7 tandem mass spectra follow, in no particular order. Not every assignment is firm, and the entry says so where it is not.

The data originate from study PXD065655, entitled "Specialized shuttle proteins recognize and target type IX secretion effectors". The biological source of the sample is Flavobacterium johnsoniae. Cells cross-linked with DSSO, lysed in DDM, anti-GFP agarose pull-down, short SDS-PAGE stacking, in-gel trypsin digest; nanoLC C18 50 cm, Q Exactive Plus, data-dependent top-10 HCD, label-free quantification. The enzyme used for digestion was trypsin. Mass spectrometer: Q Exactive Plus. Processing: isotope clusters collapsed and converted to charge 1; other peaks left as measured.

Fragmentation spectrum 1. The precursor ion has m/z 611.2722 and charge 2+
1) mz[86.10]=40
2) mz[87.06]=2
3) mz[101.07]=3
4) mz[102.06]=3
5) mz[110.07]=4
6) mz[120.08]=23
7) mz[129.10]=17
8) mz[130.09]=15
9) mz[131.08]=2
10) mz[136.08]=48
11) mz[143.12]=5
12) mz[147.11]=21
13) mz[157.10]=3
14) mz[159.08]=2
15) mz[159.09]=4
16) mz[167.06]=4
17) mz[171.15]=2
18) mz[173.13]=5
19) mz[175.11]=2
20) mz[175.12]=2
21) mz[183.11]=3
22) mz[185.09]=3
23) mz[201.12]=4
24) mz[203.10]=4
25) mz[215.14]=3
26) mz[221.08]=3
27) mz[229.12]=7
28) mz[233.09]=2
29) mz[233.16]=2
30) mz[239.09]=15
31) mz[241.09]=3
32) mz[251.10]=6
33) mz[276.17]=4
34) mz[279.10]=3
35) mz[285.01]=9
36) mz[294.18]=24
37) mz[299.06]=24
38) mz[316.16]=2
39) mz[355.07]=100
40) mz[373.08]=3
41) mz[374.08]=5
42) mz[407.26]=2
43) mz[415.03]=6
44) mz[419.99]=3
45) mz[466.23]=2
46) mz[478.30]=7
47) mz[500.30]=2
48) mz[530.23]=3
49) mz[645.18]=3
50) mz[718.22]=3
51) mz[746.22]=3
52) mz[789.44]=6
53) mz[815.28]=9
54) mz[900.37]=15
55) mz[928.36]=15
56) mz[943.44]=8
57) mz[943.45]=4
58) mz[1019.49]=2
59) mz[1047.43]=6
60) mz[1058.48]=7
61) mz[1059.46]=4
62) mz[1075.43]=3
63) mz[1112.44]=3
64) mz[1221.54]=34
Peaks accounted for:
147.11,y1
294.18,y2
407.26,y3
478.30,y4
943.45,y8
1058.48,y9
279.10,b2
645.18,b5
815.28,b7
928.36,b8
1075.43,b9
129.10,y1-H2O
130.09,y1-NH3
276.17,y2-H2O
251.10,a2
900.37,a8
1047.43,a9
1221.54,precursor
86.10,imm. L/I
87.06,imm. N
120.08,imm. F
136.08,imm. Y
Top hit: YDDNDVAIFK, carrying a sodium ion in place of a proton (+21.982 Da) at an undetermined site, 90%
Organism: Flavobacterium johnsoniae

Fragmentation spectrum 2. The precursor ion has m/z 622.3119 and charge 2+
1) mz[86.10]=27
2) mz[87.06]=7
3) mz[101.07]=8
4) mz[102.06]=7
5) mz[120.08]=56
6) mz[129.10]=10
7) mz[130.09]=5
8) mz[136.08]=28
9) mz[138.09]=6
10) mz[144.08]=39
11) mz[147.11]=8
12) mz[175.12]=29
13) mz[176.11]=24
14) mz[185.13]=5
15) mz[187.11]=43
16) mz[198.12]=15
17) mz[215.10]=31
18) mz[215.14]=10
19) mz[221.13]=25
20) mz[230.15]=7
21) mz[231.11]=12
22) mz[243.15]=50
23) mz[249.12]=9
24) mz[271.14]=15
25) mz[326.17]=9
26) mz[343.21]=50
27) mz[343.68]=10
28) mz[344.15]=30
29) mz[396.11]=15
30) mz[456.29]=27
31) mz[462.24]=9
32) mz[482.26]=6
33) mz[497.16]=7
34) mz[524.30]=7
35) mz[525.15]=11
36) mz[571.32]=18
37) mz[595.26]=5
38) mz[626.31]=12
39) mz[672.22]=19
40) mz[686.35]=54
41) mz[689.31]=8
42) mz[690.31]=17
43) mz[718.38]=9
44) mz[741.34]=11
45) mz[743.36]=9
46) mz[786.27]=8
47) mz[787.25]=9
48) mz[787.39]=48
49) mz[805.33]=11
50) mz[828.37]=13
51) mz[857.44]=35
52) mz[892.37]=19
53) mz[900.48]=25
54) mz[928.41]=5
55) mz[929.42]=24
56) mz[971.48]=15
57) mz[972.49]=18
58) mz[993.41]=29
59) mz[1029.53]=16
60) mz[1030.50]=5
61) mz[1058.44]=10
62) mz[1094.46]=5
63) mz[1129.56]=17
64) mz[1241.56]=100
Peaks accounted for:
175.12,y1
686.35,y5
343.68,y5++
787.39,y6
900.48,y7
1029.53,y8
215.10,b2
344.15,b3
187.11,a2
86.10,imm. L/I
102.06,imm. E
Top hit: DVEITPEE(cam)VR, 35%; alternatively DVEITPE(cam)EVR, 35%
The fragments leave the site open.

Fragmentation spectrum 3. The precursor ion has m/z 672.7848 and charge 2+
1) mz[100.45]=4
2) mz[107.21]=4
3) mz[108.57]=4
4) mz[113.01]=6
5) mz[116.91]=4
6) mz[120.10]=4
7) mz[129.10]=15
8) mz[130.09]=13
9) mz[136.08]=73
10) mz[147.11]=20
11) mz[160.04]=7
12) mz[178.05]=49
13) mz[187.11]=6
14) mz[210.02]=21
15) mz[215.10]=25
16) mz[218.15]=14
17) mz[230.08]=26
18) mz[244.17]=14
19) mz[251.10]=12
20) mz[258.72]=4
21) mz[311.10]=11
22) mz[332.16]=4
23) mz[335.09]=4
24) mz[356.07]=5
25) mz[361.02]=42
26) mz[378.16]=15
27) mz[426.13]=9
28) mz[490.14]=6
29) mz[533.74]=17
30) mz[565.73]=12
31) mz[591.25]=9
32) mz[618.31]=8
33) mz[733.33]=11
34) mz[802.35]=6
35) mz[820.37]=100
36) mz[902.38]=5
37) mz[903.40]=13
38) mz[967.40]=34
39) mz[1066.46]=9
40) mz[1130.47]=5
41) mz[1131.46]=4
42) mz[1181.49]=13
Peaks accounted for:
147.11,y1
218.15,y2
618.31,y5
733.33,y6
820.37,y7
967.40,y8
1130.47,y9
565.73,y9++
215.10,b2
378.16,b3
129.10,y1-H2O
130.09,y1-NH3
802.35,y7-H2O
903.40,y8-CH4SO
1066.46,y9-CH4SO
533.74,y9-CH4SO++
1181.49,y10-CH4SO
187.11,a2
311.10,int YM(ox)
426.13,int DYM(ox)
490.14,int SDDD(cam)
136.08,imm. Y
Top hit: VDYM(ox)SDDD(cam)LAK, 35%; alternatively VDYM(ox)SDD(cam)DLAK, 35%
The fragments leave the site open.

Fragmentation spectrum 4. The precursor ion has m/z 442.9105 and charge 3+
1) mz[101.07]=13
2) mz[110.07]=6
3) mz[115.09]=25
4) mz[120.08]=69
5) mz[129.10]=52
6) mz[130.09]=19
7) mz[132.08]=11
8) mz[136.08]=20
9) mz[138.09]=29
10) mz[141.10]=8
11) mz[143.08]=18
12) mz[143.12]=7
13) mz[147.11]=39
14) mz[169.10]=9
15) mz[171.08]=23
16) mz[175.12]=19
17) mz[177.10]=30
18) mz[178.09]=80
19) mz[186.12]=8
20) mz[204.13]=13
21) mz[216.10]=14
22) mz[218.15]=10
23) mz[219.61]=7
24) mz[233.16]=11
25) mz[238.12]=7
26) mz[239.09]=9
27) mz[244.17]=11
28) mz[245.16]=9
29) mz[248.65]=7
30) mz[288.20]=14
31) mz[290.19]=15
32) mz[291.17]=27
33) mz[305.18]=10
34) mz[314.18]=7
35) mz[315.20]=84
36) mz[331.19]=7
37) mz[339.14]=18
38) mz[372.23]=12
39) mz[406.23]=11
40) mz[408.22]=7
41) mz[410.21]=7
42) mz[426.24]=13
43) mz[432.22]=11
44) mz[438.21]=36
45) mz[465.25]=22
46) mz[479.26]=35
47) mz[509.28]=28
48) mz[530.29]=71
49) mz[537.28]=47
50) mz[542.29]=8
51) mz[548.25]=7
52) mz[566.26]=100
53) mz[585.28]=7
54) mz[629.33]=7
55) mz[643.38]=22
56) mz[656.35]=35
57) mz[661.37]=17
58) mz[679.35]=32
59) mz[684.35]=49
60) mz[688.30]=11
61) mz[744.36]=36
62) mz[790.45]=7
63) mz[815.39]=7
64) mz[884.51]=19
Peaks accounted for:
147.11,y1
218.15,y2
315.20,y3
530.29,y5
643.38,y6
790.45,y7
339.14,b3
438.21,b4
219.61,b4++
537.28,b5
684.35,b6
129.10,y1-H2O
130.09,y1-NH3
426.24,y4-NH3
410.21,a4
509.28,a5
656.35,a6
101.07,imm. Q
110.07,imm. H
120.08,imm. F
Top hit: (cam)-GSHVVFISQPAK, 50%; alternatively GSH(cam)VVFISQPAK, 25%
The fragments leave the site open.

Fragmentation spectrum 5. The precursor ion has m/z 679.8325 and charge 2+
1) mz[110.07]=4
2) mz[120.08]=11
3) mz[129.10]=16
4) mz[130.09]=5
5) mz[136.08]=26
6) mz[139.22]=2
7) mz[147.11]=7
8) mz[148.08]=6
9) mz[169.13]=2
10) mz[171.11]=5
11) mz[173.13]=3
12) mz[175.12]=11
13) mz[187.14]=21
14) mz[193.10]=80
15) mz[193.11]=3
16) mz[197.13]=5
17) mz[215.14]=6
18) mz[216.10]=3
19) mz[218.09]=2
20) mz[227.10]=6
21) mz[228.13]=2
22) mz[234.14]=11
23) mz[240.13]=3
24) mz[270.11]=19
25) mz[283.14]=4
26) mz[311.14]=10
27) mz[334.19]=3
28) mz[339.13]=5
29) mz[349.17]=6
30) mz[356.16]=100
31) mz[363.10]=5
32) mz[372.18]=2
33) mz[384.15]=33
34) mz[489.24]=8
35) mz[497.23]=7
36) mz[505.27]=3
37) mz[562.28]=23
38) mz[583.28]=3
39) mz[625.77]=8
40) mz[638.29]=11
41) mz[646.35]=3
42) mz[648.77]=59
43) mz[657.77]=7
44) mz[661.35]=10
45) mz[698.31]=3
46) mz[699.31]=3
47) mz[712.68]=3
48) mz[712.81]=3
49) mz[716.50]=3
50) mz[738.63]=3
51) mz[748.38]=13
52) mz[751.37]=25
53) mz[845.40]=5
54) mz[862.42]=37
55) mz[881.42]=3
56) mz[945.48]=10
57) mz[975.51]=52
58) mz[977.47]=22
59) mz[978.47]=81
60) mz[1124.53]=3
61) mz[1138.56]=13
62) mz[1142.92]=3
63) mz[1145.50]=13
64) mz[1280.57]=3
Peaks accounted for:
147.11,y1
234.14,y2
349.17,y3
505.27,y5
562.28,y6
661.35,y7
748.38,y8
862.42,y9
975.51,y10
1138.56,y11
384.15,b2
497.23,b3
698.31,b5
129.10,y1-H2O
130.09,y1-NH3
845.40,y9-NH3
193.10,a1
356.16,a2
228.13,int IN
136.08,imm. Y
Top hit: (cam)-YYINSVGGVDSK, 85%
PTMs: carbamidomethylation on the N-terminus; Precursor error: -0.7 ppm; Bonds covered: 10 of 11; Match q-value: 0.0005; Organism: Flavobacterium johnsoniae

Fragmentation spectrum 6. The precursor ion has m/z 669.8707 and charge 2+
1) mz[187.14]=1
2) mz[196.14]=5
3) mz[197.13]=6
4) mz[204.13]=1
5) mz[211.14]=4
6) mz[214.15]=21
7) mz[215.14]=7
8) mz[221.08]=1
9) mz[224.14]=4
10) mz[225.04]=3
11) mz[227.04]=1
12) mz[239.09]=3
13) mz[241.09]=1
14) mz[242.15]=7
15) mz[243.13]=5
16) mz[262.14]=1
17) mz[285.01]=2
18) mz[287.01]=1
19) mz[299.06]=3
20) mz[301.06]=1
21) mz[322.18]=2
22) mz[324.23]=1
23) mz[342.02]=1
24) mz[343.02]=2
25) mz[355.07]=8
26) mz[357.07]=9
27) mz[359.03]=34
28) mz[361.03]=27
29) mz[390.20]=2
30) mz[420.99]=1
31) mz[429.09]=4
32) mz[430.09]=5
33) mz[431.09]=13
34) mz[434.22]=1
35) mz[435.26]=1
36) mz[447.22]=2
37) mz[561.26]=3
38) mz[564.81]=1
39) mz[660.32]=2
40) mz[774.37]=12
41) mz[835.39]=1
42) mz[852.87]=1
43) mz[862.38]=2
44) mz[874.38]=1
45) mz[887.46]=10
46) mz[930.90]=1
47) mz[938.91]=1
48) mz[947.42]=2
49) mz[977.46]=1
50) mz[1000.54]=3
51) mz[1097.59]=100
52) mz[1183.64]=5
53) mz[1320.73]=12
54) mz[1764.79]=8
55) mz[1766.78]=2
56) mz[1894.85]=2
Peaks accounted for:
204.13,y2
390.20,y3
447.22,y4
561.26,y5
660.32,y6
774.37,y7
887.46,y8
1000.54,y9
1097.59,y10
242.15,b2
224.14,b2-H2O
322.18,b3-NH3
435.26,b4-NH3
214.15,a2
211.14,int IP
324.23,int IPL
Top hit: QIPLINVNGE(cam)GK, 75%

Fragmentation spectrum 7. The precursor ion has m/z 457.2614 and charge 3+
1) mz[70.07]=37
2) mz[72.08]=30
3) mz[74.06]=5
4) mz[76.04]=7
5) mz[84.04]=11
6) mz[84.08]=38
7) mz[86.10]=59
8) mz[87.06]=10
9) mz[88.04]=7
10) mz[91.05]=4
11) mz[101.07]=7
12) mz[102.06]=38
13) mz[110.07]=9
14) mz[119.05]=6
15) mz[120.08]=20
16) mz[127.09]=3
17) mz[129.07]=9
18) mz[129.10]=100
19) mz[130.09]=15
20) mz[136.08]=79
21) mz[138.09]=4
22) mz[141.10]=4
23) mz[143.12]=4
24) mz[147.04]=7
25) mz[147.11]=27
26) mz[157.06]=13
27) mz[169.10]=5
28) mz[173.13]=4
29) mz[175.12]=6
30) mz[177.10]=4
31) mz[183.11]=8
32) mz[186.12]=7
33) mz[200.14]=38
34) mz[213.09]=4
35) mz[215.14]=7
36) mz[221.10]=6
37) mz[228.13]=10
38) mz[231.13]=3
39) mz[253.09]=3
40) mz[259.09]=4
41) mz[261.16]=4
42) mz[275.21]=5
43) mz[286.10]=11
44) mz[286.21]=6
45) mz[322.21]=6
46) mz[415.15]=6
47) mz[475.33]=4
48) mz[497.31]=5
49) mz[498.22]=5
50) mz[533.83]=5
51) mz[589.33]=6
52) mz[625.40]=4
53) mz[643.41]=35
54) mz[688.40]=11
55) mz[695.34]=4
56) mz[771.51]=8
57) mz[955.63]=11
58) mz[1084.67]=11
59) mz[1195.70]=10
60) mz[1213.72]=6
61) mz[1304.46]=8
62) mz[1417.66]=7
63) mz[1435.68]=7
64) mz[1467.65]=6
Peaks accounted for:
147.11,y1
74.06,y1++
275.21,y2
475.33,y4
643.41,y6
322.21,y6++
771.51,y7
955.63,y9
1084.67,y10
1213.72,y11
157.06,b2
286.10,b3
415.15,b4
129.10,y1-H2O
130.09,y1-NH3
625.40,y6-H2O
533.83,y10-H2O++
1195.70,y11-H2O
129.07,a2
497.31,int PATVK
70.07,imm. P
72.08,imm. V
84.04,imm. E-H2O
84.08,imm. K-NH3
86.10,imm. L/I
102.06,imm. E
Top hit: (fo)-GAEELAKPATVKK, 80%